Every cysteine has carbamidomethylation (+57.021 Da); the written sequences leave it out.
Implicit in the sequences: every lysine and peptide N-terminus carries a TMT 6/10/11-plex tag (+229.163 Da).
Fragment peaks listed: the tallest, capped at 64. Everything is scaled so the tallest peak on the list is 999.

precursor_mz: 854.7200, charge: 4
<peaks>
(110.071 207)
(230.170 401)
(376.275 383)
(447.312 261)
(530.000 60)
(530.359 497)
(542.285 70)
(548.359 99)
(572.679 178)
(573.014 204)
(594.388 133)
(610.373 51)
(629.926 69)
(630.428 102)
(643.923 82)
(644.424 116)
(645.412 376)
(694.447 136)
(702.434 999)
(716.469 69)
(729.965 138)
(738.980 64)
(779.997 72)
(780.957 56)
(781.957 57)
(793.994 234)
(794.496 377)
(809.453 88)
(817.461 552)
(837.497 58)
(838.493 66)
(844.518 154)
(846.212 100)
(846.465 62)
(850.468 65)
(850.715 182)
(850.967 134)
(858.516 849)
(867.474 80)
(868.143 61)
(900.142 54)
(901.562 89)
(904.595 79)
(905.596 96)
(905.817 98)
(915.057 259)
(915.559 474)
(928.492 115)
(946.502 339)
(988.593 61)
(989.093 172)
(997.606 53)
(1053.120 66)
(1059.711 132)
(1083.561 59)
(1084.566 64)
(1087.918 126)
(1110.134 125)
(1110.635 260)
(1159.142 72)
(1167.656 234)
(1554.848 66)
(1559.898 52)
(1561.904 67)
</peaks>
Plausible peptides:
1. KKDQVTAQEIFQDNHEDGPTAK [0.99]
Mods: only the fixed ones
Elemental formula: C138[13C]16H247N35[15N]4O47
Precursor mass error: -1.3 ppm
Intensity explained: 77%
Bonds covered: 18 of 21
Taxon: Homo sapiens
Precursor neutral mass: 3414.851 Da
Order not shown by the fragments: K1-D3, Q12-D13
Assignments: y5 at 702.434; b9^2 at 858.516; y6 at 817.461; b3^2 at 530.359; b10^2 13C at 915.559; cleaved tag at 230.170; y1 at 376.275; b8^2 13C at 794.496; y4 at 645.412; y7 at 946.502; y2 at 447.312; b13^2 13C at 1110.635; b10^2 at 915.057; b8^2 at 793.994; Imm-H at 110.071; b9^3 13C at 573.014; p-NH3^4 13C at 850.715; b9^3 at 572.679; b7^2 at 729.965; b6^2 at 694.447; p-NH3^4 13C2 at 850.967; b4^2 at 594.388; b3 at 1059.711; b13^2 at 1110.134; b5^2 13C at 644.424; y7-H2O at 928.492; y3 at 548.359; b5^2 at 643.923; y8^2 at 542.285; p-NH3^4 at 850.468; y8 13C at 1084.566; b11^2 at 988.593; y8 at 1083.561; b10^3 at 610.373

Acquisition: Species listed for the study: Homo sapiens and Bos taurus. The sample: strain: MM.1S; material: cells. The digestion used trypsin. Data were collected with HCD fragmentation on Orbitrap Fusion Lumos.